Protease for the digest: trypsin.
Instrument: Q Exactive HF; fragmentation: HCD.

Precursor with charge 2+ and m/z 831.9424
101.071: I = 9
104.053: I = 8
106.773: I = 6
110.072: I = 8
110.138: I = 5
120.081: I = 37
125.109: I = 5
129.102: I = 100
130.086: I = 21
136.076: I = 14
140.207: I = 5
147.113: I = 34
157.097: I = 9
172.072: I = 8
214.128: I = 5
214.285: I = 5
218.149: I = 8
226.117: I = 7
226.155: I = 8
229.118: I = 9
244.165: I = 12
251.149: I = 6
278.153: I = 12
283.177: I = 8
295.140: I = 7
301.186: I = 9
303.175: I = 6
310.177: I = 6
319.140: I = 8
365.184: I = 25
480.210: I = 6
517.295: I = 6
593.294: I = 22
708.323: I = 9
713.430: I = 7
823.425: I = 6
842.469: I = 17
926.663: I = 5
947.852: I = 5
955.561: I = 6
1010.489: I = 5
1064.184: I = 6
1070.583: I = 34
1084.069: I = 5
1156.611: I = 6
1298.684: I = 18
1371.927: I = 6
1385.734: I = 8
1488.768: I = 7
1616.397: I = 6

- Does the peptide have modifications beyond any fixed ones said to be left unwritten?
  No, none to report.

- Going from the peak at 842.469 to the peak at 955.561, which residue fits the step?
  That is a gap of 113.092, so it matches leucine or isoleucine (L/I) (residue mass 113.084).

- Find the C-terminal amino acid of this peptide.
  Lysine, K.

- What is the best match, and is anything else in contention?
  RTLQTLEIDLDSMK (prob. 99%)

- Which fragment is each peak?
  101.071 = Imm-Q, 104.053 = Imm-M, 129.102 = y1-H2O, 130.086 = y1-NH3, 147.113 = y1, 278.153 = y2, 365.184 = y3, 480.210 = y4, 593.294 = y5, 708.323 = y6, 713.430 = b6, 823.425 = parent-NH3 2+, 842.469 = b7, 955.561 = b8, 1070.583 = b9, 1298.684 = b11, 1385.734 = b12, 1488.768 = y13-H2O

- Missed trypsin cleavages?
  1, after R1.

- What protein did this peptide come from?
  Keratin, type I cytoskeletal 18 (Krt18, P05784), residues 294 to 307.